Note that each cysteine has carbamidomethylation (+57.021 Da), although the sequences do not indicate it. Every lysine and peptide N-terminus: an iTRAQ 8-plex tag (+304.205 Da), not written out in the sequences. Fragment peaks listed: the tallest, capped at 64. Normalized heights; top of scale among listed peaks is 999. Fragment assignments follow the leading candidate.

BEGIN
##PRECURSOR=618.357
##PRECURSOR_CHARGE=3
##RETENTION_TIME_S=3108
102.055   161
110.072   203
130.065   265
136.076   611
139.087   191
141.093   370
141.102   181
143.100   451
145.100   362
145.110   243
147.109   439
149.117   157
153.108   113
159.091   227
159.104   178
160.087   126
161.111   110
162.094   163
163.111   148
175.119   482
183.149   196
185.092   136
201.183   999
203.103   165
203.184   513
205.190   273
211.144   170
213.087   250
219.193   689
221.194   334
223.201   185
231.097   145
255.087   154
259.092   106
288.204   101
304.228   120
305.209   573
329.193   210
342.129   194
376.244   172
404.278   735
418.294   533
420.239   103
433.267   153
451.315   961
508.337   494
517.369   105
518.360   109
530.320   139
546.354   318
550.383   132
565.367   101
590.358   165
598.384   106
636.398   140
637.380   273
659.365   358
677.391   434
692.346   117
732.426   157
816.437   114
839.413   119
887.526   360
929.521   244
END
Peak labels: 451.315 [y1+ +K], 508.337 [y2+ +G], 637.380 [y3+ +E], 404.278 [b1+ +V], 590.358 [b2+ +W], 677.391 [b3+ +S], 887.526 [b5+ +PL], 102.055 [imm E], 159.091 [imm W], 305.209 [cleaved tag]
ID: VWSPLVTEEGK (near certain)
Modified residues: only the fixed ones | Cleavages seen: 7 of 10 | Observed mass: 1852.049 Da | Order not shown by the fragments: P4-L5, V6-E8

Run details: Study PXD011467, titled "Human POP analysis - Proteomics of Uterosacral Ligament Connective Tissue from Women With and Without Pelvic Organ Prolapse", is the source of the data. This sample is of Homo sapiens origin. The sample: material: uterosacral ligament connective tissue. Protein digestion was performed with trypsin. Analysis was carried out on Q Exactive.